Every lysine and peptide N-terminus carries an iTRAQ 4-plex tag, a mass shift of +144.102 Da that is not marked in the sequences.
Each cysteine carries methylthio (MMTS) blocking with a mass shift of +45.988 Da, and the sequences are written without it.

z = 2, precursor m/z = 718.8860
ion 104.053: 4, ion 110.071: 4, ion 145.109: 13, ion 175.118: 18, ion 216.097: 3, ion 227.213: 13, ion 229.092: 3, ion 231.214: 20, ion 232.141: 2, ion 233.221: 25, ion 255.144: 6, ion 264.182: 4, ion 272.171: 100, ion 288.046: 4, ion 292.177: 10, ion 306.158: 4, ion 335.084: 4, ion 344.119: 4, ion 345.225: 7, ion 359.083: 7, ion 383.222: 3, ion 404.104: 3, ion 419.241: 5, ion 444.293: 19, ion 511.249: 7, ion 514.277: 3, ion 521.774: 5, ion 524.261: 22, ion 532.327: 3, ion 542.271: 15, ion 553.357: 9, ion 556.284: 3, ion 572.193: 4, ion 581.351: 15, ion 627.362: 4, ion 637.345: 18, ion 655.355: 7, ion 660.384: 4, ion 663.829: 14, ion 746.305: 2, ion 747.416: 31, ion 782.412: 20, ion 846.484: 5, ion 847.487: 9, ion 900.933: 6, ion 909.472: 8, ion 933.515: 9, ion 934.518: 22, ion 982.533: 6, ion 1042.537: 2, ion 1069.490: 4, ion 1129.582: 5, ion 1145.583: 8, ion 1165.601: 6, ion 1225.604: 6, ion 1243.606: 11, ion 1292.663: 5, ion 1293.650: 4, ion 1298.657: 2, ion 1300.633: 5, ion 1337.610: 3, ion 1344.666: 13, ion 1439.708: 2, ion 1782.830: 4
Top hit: FYSLPALNDPR
Reliability: near certain
Formula: C64[13C]3H101N16[15N]O18
Theoretical neutral mass: 1435.7581 Da
Error: -0.5 ppm
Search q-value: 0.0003
Precursor neutral mass: 1435.757 Da
Order not shown by the fragments: P5-D9
Ion assignments:
- cleaved tag, 145.11
- y1, 175.12
- y2-NH3, 255.14
- a1, 264.18
- y2, 272.17
- b1, 292.18
- internal PALND, 511.25
- a3, 514.28
- b3-H2O, 524.26
- b3, 542.27
- a4, 627.36
- b4-H2O, 637.35
- b4, 655.36
- y7, 782.41
- y9, 982.53
- y10, 1145.58
- b9, 1165.60

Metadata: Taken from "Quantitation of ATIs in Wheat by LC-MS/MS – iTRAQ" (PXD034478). The study covers Triticum aestivum and Triticum turgidum subsp. durum. Flour extracted with 50% 1-propanol/Tris/DTT (total extractable protein), acetone precipitation, trypsin digestion, iTRAQ 4-plex labelling, high-pH RP fractionation into 12 fractions, nanoLC on PepMap C18 with Q Exactive HF DDA. Recorded for this sample: material: wholemeal flour (grain); extract: total extractable protein (50% 1-propanol, Tris-HCl, DTT), tryptic peptides; itraq mix: control cultivar (114, 116) and ATI-silenced line (115, 117). The sample was digested using trypsin. The data come from Q Exactive HF.